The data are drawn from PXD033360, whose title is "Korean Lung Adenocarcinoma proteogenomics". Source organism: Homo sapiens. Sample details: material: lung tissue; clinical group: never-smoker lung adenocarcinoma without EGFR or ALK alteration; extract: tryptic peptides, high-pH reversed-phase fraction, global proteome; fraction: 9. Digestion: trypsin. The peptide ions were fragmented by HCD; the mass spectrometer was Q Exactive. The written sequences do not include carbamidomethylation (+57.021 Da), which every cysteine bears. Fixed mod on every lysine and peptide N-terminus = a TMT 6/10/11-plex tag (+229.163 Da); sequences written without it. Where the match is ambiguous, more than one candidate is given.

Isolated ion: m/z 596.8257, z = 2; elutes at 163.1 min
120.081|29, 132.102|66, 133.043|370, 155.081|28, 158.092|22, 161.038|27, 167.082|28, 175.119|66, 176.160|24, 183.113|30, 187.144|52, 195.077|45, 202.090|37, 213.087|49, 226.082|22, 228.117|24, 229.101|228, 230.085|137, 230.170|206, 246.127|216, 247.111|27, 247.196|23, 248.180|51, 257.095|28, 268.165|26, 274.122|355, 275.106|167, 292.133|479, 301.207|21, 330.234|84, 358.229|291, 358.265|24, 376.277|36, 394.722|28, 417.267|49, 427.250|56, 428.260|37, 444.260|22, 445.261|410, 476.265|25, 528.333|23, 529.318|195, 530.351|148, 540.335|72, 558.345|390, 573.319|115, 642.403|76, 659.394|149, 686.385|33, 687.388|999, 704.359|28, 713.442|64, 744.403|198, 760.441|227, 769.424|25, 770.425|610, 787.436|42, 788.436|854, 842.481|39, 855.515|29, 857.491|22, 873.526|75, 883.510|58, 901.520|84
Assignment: QSLETICL (99%)
Calculated monoisotopic mass: 1191.6372 Da | Precursor error: -0.3 ppm | Explained intensity: 71% | Bond coverage: 7 of 7 | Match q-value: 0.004 | Neutral mass: 1191.637 Da | Cleavage: one end was not made by the enzyme | Order not fixed by the main ion series: none
Peak assignments:
120.081|29 = ?, 132.102|66 = y1, 133.043|370 = C(cam) immonium, 155.081|28 = ?, 158.092|22 = ?, 161.038|27 = ?, 167.082|28 = ?, 175.119|66 = ?, 176.160|24 = ?, 183.113|30 = ?, 187.144|52 = ?, 195.077|45 = ?, 202.090|37 = ?, 213.087|49 = ?, 226.082|22 = ?, 228.117|24 = ?, 229.101|228 = ?, 230.085|137 = ?, 230.170|206 = intact tag, 246.127|216 = ?, 247.111|27 = ?, 247.196|23 = ?, 248.180|51 = ?, 257.095|28 = ?, 268.165|26 = ?, 274.122|355 = y2-H2O, 275.106|167 = ?, 292.133|479 = y2, 301.207|21 = ?, 330.234|84 = a1, 358.229|291 = b1, 358.265|24 = ?, 376.277|36 = ?, 394.722|28 = ?, 417.267|49 = a2, 427.250|56 = b2-H2O, 428.260|37 = ?, 444.260|22 = ?, 445.261|410 = b2, 476.265|25 = ?, 528.333|23 = ?, 529.318|195 = ?, 530.351|148 = a3, 540.335|72 = b3-H2O, 558.345|390 = b3, 573.319|115 = ?, 642.403|76 = ?, 659.394|149 = a4, 686.385|33 = ?, 687.388|999 = b4, 704.359|28 = ?, 713.442|64 = ?, 744.403|198 = ?, 760.441|227 = a5, 769.424|25 = ?, 770.425|610 = b5-H2O, 787.436|42 = ?, 788.436|854 = b5, 842.481|39 = ?, 855.515|29 = ?, 857.491|22 = ?, 873.526|75 = a6, 883.510|58 = b6-H2O, 901.520|84 = b6